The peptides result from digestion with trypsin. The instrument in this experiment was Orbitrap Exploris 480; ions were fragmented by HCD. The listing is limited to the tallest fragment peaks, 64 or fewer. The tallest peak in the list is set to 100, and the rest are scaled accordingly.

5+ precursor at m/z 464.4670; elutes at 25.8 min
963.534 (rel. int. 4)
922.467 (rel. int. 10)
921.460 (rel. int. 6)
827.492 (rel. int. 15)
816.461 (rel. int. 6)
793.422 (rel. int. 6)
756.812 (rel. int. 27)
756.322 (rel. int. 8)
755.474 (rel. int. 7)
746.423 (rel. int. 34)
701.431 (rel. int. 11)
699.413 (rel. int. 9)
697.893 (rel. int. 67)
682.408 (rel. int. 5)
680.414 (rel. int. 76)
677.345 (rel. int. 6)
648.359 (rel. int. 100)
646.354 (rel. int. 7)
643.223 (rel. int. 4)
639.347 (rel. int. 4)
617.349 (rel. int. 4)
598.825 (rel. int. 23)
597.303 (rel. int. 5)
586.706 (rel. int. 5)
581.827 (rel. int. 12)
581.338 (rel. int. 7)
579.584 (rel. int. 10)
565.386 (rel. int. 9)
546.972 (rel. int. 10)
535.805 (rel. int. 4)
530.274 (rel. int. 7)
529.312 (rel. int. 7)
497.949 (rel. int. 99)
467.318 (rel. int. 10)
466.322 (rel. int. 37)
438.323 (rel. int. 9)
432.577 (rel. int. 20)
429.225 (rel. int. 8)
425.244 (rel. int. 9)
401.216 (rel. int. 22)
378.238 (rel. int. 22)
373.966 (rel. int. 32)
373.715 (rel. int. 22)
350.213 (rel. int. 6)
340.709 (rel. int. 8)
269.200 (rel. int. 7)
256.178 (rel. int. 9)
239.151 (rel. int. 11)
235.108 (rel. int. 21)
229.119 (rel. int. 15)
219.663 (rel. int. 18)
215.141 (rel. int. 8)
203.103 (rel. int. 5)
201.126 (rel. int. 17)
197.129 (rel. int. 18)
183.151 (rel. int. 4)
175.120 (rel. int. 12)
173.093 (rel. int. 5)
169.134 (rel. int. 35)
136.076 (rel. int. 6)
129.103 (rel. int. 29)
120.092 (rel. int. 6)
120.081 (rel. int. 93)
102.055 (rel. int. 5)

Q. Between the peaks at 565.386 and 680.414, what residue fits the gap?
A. For a gap of 115.028, the match is aspartate (D), with residue mass 115.027.

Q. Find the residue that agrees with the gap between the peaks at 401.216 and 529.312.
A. The match is lysine (K): gap 128.096, residue mass 128.095.

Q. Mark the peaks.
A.
| m/z | ion |
|---|---|
| 648.359 | y11 2+ |
| 497.949 | y13 3+ |
| 120.081 | b2-NH3 2+ |
| 680.414 | b6 |
| 697.893 | y12 2+ |
| 466.322 | b4 |
| 169.134 | internal PV-CO |
| 746.423 | y13 2+ |
| 598.825 | y10 2+ |
| 401.216 | y3 |
| 432.577 | y11 3+ |
| 197.129 | internal PV |
| 201.126 | internal VE-CO |
| 229.119 | internal VE |
| 827.492 | b7 |
| 175.120 | y1 |
| 239.151 | b2-NH3 |
| 546.972 | y14 3+ |
| 438.323 | a4 |
| 256.178 | b2 |
| 699.413 | y6 |
| 425.244 | internal PLVD |
| 565.386 | b5 |
| 340.709 | b6 2+ |
| 529.312 | y4 |
| 350.213 | y6 2+ |
| 102.055 | immonium E |
| 639.347 | y11-H2O 2+ |
| 617.349 | b11-H2O 2+ |

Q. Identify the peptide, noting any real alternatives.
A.
  VRPLVDFPVVERPDAVKPER (99%)

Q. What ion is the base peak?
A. m/z: 648.359 | Ion: y11 2+ | Description: the last 11 residues (VERPDAVKPER), charge 2+